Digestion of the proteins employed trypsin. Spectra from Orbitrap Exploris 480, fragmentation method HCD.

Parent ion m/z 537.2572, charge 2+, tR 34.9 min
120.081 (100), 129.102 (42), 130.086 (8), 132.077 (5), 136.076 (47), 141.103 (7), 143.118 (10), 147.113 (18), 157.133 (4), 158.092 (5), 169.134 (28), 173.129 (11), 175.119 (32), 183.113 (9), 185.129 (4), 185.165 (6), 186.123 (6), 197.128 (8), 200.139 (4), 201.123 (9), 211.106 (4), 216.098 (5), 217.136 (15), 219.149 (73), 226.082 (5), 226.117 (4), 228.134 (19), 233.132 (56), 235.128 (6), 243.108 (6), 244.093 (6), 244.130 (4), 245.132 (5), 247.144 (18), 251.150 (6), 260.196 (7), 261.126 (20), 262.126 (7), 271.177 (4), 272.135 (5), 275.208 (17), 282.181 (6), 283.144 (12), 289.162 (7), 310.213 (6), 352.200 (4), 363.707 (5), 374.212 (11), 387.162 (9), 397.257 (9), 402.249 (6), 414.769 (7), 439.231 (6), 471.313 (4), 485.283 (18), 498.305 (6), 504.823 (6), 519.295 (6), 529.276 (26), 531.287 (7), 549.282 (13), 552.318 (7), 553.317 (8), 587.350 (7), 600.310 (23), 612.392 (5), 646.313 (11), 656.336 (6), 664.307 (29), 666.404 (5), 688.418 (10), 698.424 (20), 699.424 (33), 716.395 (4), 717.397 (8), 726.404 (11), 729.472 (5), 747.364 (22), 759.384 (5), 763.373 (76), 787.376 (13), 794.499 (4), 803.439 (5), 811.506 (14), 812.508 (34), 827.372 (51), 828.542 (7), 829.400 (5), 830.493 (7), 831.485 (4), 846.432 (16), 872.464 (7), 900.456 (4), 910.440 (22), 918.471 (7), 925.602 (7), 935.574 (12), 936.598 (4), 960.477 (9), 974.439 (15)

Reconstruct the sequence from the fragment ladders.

At charge 2+, a precursor m/z of 537.2572 gives a neutral mass of 1072.500 Da.

The y ions, taken from the C-terminus, build up from water plus a proton (19.018):
y1 175.119: +156.101 = R
y2 289.162: +114.043 = N
y3 402.249: +113.087 = L/I
y4 549.282: +147.033 = M(+15.99)
y5 664.307: +115.025 = D
y6 827.372: +163.065 = Y
y7 974.439: +147.067 = F
Mass difference, last y ion to MH+: 99.07 = V

The sequence assigned to this spectrum is VFYDM(ox)INR, and its computed mass is 1072.501 Da. The masses do not tell L from I, so that choice is not read from the ladders.

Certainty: very strong
Peak annotations: 120.081 [immonium F] | 136.076 [immonium Y] | 158.092 [y1-17] | 175.119 [y1] | 219.149 [a2] | 247.144 [b2] | 272.135 [y2-17] | 289.162 [y2] | 402.249 [y3] | 485.283 [y4-64] | 549.282 [y4] | 600.310 [y5-64] | 664.307 [y5] | 763.373 [y6-64] | 827.372 [y6] | 910.440 [y7-64] | 974.439 [y7]
Probably mixed in: M(ox)LISLTHLK, charge 2, m/z 536.31; its peaks: 147.113 [y1] | 260.196 [y2] | 261.126 [b2] | 374.212 [b3] | 397.257 [y3] | 498.305 [y4] | 698.424 [y6] | 811.506 [y7]